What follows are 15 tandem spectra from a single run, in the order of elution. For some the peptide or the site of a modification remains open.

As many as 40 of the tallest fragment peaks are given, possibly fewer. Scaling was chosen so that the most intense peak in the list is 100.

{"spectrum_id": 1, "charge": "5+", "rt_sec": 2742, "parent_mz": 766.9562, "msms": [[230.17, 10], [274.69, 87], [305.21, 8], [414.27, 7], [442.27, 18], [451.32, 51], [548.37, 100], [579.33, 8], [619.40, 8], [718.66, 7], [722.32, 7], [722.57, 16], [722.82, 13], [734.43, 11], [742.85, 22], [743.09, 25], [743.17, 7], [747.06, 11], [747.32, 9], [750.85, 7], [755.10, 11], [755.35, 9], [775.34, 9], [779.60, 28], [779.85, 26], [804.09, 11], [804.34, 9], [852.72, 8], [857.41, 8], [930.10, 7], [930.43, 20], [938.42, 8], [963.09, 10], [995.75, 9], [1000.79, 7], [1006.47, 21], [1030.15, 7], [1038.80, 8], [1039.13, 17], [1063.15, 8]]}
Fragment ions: 274.69 = y2(2+) | 305.21 = cleaved tag | 414.27 = a1 | 442.27 = b1 | 451.32 = y1 | 548.37 = y2 | 579.33 = b2 | 619.40 = y3 | 734.43 = y4 | 857.41 = b4
ID: [TMTpro]-HHYDS[Phospho]DEK[TMTpro]S[Phospho]ETRENGVTDDLDAPK[TMTpro] (very low); or [TMTpro]-HHYDS[Phospho]DEK[TMTpro]SETRENGVT[Phospho]DDLDAPK[TMTpro] (very low); or [TMTpro]-HHYDS[Phospho]DEK[TMTpro]SET[Phospho]RENGVTDDLDAPK[TMTpro] (very low); or [TMTpro]-HHYDSDEK[TMTpro]S[Phospho]ETRENGVT[Phospho]DDLDAPK[TMTpro] (very low)
Positional isomers that this scan does not fully resolve.
Neutral mass: 3829.745 Da

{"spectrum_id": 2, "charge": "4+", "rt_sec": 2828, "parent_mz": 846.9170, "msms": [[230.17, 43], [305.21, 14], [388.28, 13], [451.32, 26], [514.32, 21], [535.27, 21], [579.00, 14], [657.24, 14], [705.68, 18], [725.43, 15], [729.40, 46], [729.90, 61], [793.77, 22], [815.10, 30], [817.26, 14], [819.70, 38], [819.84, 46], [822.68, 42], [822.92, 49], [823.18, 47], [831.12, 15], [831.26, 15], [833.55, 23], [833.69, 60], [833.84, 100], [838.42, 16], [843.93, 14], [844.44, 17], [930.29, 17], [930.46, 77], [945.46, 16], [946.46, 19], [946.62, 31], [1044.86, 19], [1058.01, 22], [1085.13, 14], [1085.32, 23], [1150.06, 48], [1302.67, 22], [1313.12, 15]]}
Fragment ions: 305.21 = cleaved tag | 451.32 = y1 | 729.40 = y10(2+) | 729.90 = y10(2+)+i | 843.93 = y13(2+) | 844.44 = y13(2+)+i
ID: [TMTpro]-RGSTTSIPS[Phospho]PQSDGGDPNQPDDRLAK[TMTpro] (very low); or [TMTpro]-RGSTTS[Phospho]IPSPQSDGGDPNQPDDRLAK[TMTpro] (very low); or [TMTpro]-RGS[Phospho]TTSIPSPQSDGGDPNQPDDRLAK[TMTpro] (very low)
Positional isomers that this scan does not fully resolve.
Neutral mass: 3383.639 Da

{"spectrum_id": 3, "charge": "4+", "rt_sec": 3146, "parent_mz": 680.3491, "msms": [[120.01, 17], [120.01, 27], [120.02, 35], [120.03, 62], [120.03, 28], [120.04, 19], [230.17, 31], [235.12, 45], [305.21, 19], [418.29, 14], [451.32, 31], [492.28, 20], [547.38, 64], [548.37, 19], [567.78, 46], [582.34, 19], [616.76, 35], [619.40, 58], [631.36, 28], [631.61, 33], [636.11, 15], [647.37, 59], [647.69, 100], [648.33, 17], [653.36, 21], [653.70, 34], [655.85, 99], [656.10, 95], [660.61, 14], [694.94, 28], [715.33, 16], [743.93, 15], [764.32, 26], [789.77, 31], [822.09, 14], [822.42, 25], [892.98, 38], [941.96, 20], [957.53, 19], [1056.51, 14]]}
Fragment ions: 451.32 = y1 | 547.38 = y4(2+) | 567.78 = b7-H3PO4(2+) | 616.76 = b7(2+) | 655.85 = p-H3PO4(4+) | 656.10 = p-H3PO4(4+)+i | 694.94 = y7-H3PO4(2+) | 743.93 = y7(2+) | 764.32 = b10-H3PO4(2+)
ID: [TMTpro]-S[Phospho]LEC[Carbamidomethyl]RSDPES[Phospho]PIK[TMTpro]K[TMTpro] (very low); or [TMTpro]-SLEC[Carbamidomethyl]RS[Phospho]DPES[Phospho]PIK[TMTpro]K[TMTpro] (very low)
Positional isomers that this scan does not fully resolve.
Neutral mass: 2717.367 Da

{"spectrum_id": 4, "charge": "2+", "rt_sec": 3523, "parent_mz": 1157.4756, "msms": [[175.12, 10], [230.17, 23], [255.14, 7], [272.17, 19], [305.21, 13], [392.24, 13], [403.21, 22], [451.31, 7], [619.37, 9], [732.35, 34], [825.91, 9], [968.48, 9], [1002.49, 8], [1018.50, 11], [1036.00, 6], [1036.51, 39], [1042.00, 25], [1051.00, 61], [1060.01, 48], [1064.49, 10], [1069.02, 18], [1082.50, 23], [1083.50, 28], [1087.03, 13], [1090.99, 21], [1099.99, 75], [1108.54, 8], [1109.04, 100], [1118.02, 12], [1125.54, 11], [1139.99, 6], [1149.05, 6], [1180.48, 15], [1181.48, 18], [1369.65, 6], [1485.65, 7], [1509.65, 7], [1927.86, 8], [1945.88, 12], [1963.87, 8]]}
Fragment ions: 175.12 = y1 | 255.14 = y2-NH3 | 272.17 = y2 | 305.21 = cleaved tag | 392.24 = b1 | 403.21 = y3 | 619.37 = b3 | 732.35 = y6 | 1036.51 = b8-H3PO4 | 1082.50 = y10-H3PO4 | 1083.50 = y10-H3PO4+i | 1180.48 = y10
ID: [TMTpro]-SLNSSSSS[Phospho]PPSS[Phospho]PTMMPR (very low); or [TMTpro]-SLNS[Phospho]SSSSPPSS[Phospho]PTMMPR (very low); or [TMTpro]-SLNSS[Phospho]SSSPPSS[Phospho]PTMMPR (very low); or [TMTpro]-SLNSSSSS[Phospho]PPS[Phospho]SPTMMPR (very low)
Positional isomers that this scan does not fully resolve.
Neutral mass: 2312.937 Da

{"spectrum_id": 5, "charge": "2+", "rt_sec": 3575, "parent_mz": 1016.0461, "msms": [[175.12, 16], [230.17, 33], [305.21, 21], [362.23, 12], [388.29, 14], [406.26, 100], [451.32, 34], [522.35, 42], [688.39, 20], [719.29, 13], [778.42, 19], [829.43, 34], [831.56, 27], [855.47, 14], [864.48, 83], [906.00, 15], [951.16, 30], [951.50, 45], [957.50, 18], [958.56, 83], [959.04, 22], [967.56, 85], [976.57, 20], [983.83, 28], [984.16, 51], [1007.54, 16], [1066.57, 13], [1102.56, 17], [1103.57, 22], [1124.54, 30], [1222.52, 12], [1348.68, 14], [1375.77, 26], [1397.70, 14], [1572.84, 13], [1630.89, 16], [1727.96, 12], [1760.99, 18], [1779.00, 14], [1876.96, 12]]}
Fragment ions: 305.21 = cleaved tag | 406.26 = b1 | 451.32 = y1 | 522.35 = y2 | 778.42 = b5 | 831.56 = y5 | 1007.54 = p-NH3(2+) | 1102.56 = b9-H3PO4 | 1103.57 = b9-H3PO4+i
ID: [TMTpro]-TPTSSPASS[Phospho]PLVAK[TMTpro] (moderate); or [TMTpro]-TPTSSPAS[Phospho]SPLVAK[TMTpro] (very low)
Positional isomers that this scan does not fully resolve.
Species: Homo sapiens | Neutral mass: 2030.078 Da

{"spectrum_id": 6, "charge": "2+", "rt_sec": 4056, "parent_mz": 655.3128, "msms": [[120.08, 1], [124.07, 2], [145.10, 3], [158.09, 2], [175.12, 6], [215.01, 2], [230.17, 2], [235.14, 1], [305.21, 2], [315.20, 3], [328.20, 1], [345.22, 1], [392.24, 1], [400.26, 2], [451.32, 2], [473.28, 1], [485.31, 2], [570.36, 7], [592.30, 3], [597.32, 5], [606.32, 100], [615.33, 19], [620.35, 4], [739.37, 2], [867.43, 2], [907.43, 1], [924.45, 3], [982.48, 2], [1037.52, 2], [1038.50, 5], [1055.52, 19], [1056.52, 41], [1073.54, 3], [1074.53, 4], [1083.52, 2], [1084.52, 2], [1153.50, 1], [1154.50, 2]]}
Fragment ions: 120.08 = imm. F | 158.09 = y1-NH3 | 175.12 = y1 | 305.21 = cleaved tag | 328.20 = y3-NH3 | 345.22 = y3 | 392.24 = b1 | 473.28 = y4 | 592.30 = b3-H3PO4 | 606.32 = p-H3PO4(2+) | 620.35 = y5 | 739.37 = b4-H3PO4 | 867.43 = b5-H3PO4 | 924.45 = b6-H3PO4 | 1037.52 = b7-H3PO4
ID: [TMTpro]-SMS[Phospho]FQGIR (high); or [TMTpro]-S[Phospho]MSFQGIR (very low)
Positional isomers that this scan does not fully resolve.
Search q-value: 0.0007 | Neutral mass: 1308.611 Da

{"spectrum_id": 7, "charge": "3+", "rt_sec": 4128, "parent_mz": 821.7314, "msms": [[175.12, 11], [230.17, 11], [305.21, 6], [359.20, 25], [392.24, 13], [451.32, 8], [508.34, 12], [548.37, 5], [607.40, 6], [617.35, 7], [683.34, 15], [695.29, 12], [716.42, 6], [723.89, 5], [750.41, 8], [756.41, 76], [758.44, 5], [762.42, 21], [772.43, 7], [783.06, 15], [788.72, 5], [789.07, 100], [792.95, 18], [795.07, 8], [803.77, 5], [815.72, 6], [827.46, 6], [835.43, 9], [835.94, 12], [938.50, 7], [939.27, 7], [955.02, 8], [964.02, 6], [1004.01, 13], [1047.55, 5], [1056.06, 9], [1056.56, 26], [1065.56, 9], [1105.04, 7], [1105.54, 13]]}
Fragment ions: 175.12 = y1 | 305.21 = cleaved tag | 359.20 = y3 | 392.24 = b1 | 617.35 = b3 | 683.34 = y7-H3PO4 | 716.42 = b4 | 758.44 = b12(2+) | 789.07 = p-H3PO4(3+) | 792.95 = b13-H3PO4(2+) | 815.72 = p-H2O(3+) | 1004.01 = b17-H3PO4(2+)
ID: [TMTpro]-SPQVLGSSLSVRS[Phospho]PTGS[Phospho]PSR (moderate)
Neutral mass: 2462.172 Da

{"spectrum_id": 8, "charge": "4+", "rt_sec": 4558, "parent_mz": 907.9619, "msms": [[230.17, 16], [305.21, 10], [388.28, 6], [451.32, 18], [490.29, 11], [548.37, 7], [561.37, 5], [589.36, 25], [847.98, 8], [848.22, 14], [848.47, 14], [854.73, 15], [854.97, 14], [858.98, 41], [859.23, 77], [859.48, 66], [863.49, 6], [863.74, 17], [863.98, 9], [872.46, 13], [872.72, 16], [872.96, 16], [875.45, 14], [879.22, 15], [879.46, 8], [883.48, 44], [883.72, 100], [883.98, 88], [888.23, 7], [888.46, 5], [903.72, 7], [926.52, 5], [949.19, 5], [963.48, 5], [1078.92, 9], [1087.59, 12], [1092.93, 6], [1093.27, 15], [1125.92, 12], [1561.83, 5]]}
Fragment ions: 305.21 = cleaved tag | 451.32 = y1 | 490.29 = b2 | 561.37 = a3 | 589.36 = b3 | 883.48 = p-H3PO4(4+) | 883.72 = p-H3PO4(4+)+i | 883.98 = p-H3PO4(4+)+2i | 903.72 = p-NH3(4+) | 963.48 = b6-NH3 | 1561.83 = b11
ID: [TMTpro]-NAVPIT[Phospho]PTLNREQLS[Phospho]TSEENSK[TMTpro]K[TMTpro] (very low); or [TMTpro]-NAVPIT[Phospho]PTLNREQLSTSEENS[Phospho]K[TMTpro]K[TMTpro] (very low); or [TMTpro]-NAVPIT[Phospho]PTLNREQLSTS[Phospho]EENSK[TMTpro]K[TMTpro] (very low); or [TMTpro]-NAVPIT[Phospho]PTLNREQLST[Phospho]SEENSK[TMTpro]K[TMTpro] (very low)
Positional isomers that this scan does not fully resolve.
Neutral mass: 3627.818 Da

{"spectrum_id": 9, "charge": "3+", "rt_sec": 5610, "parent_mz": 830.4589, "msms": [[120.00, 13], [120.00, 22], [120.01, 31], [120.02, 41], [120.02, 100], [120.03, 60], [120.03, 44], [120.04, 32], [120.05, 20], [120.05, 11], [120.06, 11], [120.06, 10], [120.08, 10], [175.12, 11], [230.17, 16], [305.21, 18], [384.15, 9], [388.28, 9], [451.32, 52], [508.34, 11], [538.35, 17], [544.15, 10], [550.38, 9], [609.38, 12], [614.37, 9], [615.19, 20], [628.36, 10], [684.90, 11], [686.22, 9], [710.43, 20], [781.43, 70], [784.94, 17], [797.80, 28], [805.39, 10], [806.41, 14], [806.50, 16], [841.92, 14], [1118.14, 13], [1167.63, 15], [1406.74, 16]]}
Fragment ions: 305.21 = cleaved tag | 451.32 = y1 | 538.35 = y2 | 609.38 = y3 | 628.36 = b7-H3PO4(2+) | 684.90 = b8-H3PO4(2+) | 710.43 = y4 | 784.94 = b10-H3PO4(2+) | 797.80 = p-H3PO4(3+) | 806.50 = y5-NH3
ID: [TMTpro]-K[TMTpro]TGS[Phospho]YGALAEITASK[TMTpro] (high); or [TMTpro]-K[TMTpro]T[Phospho]GSYGALAEITASK[TMTpro] (very low)
Positional isomers that this scan does not fully resolve.
Neutral mass: 2488.355 Da

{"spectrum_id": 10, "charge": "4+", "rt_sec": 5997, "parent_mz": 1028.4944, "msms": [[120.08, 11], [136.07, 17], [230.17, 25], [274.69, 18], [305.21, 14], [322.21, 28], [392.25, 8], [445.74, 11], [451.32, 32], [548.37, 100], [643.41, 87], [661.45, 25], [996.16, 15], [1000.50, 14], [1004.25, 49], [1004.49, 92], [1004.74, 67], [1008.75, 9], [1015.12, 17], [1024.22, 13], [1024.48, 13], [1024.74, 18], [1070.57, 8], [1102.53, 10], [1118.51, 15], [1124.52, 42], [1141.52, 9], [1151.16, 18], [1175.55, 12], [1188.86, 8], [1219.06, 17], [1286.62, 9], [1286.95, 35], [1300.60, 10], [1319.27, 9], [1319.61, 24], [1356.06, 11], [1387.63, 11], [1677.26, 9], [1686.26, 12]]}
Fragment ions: 120.08 = imm. F | 136.07 = imm. Y | 274.69 = y2(2+) | 305.21 = cleaved tag | 322.21 = b3-H3PO4(2+) | 451.32 = y1 | 548.37 = y2 | 643.41 = b3-H3PO4 | 661.45 = y3 | 1000.50 = y15(2+) | 1024.22 = p-NH3(4+) | 1024.48 = p-NH3(4+)+i | 1024.74 = p-NH3(4+)+2i | 1070.57 = y6 | 1677.26 = y29-NH3(2+)
ID: [TMTpro]-RLS[Phospho]PPSSSAASSYSFSDLNSTRGDADMYDLPK[TMTpro] (low)
Neutral mass: 4109.948 Da

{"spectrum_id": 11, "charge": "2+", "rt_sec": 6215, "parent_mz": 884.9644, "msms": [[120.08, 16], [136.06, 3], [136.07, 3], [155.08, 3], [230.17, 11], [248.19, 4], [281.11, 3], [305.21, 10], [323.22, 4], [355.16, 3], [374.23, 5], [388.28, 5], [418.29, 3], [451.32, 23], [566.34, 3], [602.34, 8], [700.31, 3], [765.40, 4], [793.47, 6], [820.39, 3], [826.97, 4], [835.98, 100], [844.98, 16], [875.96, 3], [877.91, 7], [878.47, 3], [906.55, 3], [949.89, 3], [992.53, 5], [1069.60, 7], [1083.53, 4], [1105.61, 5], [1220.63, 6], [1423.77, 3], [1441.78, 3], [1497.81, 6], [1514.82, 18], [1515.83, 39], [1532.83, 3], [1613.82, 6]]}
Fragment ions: 136.07 = imm. Y | 305.21 = cleaved tag | 451.32 = y1 | 566.34 = y2 | 602.34 = b3-H3PO4 | 700.31 = b3 | 765.40 = b4-H3PO4 | 793.47 = y4 | 835.98 = p-H3PO4(2+) | 875.96 = p-H2O(2+) | 906.55 = y5 | 992.53 = b6-H3PO4 | 1069.60 = y6 | 1105.61 = b7-H3PO4 | 1220.63 = b8-H3PO4
ID: [TMTpro]-S[Phospho]LDYLNLDK[TMTpro] (very high)
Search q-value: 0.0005 | Neutral mass: 1767.914 Da

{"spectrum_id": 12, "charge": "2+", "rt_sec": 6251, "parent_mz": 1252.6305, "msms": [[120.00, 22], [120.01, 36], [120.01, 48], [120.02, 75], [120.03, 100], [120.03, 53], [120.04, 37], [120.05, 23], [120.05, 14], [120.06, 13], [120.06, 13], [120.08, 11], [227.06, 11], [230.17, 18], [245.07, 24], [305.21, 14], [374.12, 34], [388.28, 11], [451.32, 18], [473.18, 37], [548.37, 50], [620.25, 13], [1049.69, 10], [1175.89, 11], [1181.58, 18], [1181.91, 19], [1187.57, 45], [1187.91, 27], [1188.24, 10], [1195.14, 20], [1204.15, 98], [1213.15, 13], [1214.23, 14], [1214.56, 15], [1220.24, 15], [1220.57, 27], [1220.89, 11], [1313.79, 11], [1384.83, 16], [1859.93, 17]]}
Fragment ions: 120.08 = imm. F | 227.06 = b2-H2O | 245.07 = b2 | 305.21 = cleaved tag | 374.12 = b3 | 451.32 = y1 | 473.18 = b4 | 548.37 = y2 | 620.25 = b5 | 1049.69 = y4-H3PO4 | 1313.79 = y6-H3PO4 | 1384.83 = y7-H3PO4
ID: [Acetyl]-SDEVFSTTLAYTK[TMTpro]S[Phospho]PK[TMTpro] (very high)
Neutral mass: 2503.246 Da

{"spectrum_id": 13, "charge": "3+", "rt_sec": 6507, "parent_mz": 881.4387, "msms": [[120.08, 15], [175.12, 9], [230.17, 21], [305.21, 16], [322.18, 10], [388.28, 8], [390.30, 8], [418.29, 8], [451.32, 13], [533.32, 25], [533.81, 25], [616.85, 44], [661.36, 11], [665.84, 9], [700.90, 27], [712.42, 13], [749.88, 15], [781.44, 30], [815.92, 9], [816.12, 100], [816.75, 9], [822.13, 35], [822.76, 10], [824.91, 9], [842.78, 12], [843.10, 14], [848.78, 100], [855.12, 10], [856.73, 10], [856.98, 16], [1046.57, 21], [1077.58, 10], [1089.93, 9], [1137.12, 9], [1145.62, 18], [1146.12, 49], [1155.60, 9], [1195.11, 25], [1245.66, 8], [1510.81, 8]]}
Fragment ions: 120.08 = imm. F | 305.21 = cleaved tag | 390.30 = a1 | 418.29 = b1 | 451.32 = y1 | 533.32 = b2 | 533.81 = y7(2+) | 616.85 = y9-H3PO4(2+) | 665.84 = y9(2+) | 700.90 = y11-H3PO4(2+) | 712.42 = y4 | 749.88 = y11(2+) | 781.44 = b4 | 848.78 = p-H3PO4(3+) | 1046.57 = b7-H3PO4
ID: [TMTpro]-IDFTPVS[Phospho]PAPS[Phospho]PTRGFGK[TMTpro] (high)
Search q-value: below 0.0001 | Neutral mass: 2641.294 Da

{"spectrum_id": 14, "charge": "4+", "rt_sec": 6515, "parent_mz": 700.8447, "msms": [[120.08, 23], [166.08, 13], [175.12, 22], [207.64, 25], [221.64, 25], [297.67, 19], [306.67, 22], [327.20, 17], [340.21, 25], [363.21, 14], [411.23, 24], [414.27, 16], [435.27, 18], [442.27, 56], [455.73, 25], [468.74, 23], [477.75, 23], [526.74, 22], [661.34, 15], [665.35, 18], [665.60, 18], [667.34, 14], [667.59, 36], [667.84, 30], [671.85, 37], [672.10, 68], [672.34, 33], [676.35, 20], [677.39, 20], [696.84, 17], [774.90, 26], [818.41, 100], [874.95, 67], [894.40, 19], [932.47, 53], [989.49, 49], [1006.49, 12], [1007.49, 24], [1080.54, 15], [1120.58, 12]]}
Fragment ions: 120.08 = imm. F | 175.12 = y1 | 221.64 = b1(2+) | 306.67 = b3-H3PO4(2+) | 363.21 = b4-H3PO4(2+) | 414.27 = a1 | 435.27 = y3 | 442.27 = b1 | 477.75 = b6-H3PO4(2+) | 526.74 = b6(2+) | 676.35 = p-H3PO4(4+) | 677.39 = y5 | 774.90 = y12(2+) | 818.41 = y13(2+) | 874.95 = y14(2+) | 932.47 = y15(2+) | 989.49 = y16(2+) | 1080.54 = y18-H3PO4(2+)
ID: [TMTpro]-HTS[Phospho]LNDLSLTRDEQEIEFLR (high); or [TMTpro]-HT[Phospho]SLNDLSLTRDEQEIEFLR (very low)
Positional isomers that this scan does not fully resolve.
Neutral mass: 2799.350 Da

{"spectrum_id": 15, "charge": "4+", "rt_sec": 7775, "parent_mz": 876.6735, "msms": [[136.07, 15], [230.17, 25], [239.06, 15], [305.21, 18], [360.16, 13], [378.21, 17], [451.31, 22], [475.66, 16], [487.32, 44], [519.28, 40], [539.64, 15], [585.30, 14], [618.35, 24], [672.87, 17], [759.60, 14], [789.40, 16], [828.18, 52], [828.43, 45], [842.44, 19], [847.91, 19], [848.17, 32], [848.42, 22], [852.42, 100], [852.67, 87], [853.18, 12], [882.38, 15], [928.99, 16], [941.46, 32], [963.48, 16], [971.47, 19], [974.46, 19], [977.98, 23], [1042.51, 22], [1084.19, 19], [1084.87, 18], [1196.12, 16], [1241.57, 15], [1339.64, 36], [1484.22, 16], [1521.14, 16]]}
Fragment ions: 136.07 = imm. Y | 305.21 = cleaved tag | 378.21 = y7(2+) | 487.32 = b2-H3PO4 | 519.28 = y5 | 585.30 = b2 | 618.35 = y6 | 672.87 = b6(2+) | 789.40 = b8-NH3(2+) | 842.44 = y8 | 848.42 = b9(2+) | 941.46 = y22(3+) | 971.47 = y9 | 1042.51 = y10 | 1339.64 = y13-H3PO4 | 1484.22 = b20-H2O(2+)
ID: [TMTpro]-VT[Phospho]PTK[TMTpro]ESYTEEIVS[Phospho]EAESHVSGISR (moderate)
Neutral mass: 3502.665 Da

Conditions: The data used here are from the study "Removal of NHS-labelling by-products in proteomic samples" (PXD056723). The study's record names Homo sapiens and Bos taurus. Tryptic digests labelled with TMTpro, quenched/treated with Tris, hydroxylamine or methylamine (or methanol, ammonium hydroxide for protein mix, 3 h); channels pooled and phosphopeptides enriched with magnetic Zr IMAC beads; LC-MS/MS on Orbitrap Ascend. Sample details: strain: Expi293; material: cell line tryptic peptides; treatment: pooled quench conditions; extract: phosphopeptide enriched (Zr IMAC); pooled channels: Tris, hydroxylamine, methylamine quench. The digest was prepared with trypsin. Spectra from Orbitrap Ascend, fragmentation method HCD.